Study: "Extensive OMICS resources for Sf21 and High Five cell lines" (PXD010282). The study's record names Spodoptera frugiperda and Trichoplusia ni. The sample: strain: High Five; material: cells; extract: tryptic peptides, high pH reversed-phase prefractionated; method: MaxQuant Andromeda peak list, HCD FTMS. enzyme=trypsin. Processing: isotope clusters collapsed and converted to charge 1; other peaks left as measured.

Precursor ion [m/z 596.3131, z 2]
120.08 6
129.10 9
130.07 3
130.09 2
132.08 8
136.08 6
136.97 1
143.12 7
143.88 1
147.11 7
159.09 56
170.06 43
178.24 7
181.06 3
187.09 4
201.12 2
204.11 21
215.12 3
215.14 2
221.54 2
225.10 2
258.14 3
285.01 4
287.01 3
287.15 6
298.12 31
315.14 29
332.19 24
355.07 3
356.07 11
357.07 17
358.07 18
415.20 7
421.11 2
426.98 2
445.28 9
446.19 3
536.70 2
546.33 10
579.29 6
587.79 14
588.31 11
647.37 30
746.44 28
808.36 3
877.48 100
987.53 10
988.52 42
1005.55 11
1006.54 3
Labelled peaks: 129.10 y1-H2O, 130.09 y1-NH3, 147.11 y1, 159.09 imm. W, 201.12 internal VT, 215.14 internal TI, 258.14 y2-NH3, 287.15 a2, 298.12 b2-NH3, 315.14 b2, 332.19 y3, 445.28 y4, 446.19 b3, 546.33 y5, 587.79 parent-NH3++, 647.37 y6, 746.44 y7, 877.48 y8, 987.53 y9-H2O, 988.52 y9-NH3, 1005.55 y9
Interpretation: WQMVTTIGQK (secure)
Precursor error: -0.1 ppm
Bond coverage: 8 of 9
Source protein: Digestive cysteine proteinase 2 (LOC113494464, A0A7E5VJZ2)
Residues: 138-147
Neutral mass: 1190.612 Da